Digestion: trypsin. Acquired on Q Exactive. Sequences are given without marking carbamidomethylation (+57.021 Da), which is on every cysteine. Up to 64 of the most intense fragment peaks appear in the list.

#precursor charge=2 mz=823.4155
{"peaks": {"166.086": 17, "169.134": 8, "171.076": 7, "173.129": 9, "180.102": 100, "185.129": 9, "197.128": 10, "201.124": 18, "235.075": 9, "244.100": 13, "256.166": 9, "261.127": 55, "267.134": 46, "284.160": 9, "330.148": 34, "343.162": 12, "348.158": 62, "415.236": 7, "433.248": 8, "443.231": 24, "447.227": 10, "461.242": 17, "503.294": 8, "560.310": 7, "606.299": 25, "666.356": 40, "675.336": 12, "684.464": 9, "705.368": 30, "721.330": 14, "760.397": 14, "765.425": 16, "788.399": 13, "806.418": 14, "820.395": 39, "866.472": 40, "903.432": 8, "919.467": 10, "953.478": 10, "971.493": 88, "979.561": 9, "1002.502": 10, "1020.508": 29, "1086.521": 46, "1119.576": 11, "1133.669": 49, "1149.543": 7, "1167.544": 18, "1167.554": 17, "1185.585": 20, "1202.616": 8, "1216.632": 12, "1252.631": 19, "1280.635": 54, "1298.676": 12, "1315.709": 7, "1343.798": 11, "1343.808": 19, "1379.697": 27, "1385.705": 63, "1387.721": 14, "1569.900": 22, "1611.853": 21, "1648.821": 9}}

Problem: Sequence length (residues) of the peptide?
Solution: 15 residues.

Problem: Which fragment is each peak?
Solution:
166.086,y1 +F
267.134,y2 +T
760.397,y7
971.493,y9 +PN
1086.521,y10 +D
1185.585,y11 +V
1298.676,y12 +L
1385.705,y13 +S
261.127,b2 +IM(ox)
348.158,b3 +S
461.242,b4 +L
560.310,b5 +V
675.336,b6 +D
1167.544,b11
1280.635,b12 +L
1379.697,b13 +V
953.478,y9-H2O
197.128,b2-CH4SO
284.160,b3-CH4SO
330.148,b3-H2O
443.231,b4-H2O
1149.543,b11-H2O
1216.632,b12-CH4SO
433.248,a4
1252.631,a12
173.129,internal-SL-CO
201.124,internal-SL
235.075,internal-M(ox)S
447.227,internal-M(ox)SLV
606.299,internal-PNHSGL

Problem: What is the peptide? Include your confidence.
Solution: IM(ox)SLVDPNHSGLVTF (0.99)

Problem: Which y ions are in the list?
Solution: y1, y2, y7, y9, y10, y11, y12 and y13.

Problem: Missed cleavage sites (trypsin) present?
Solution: There are none.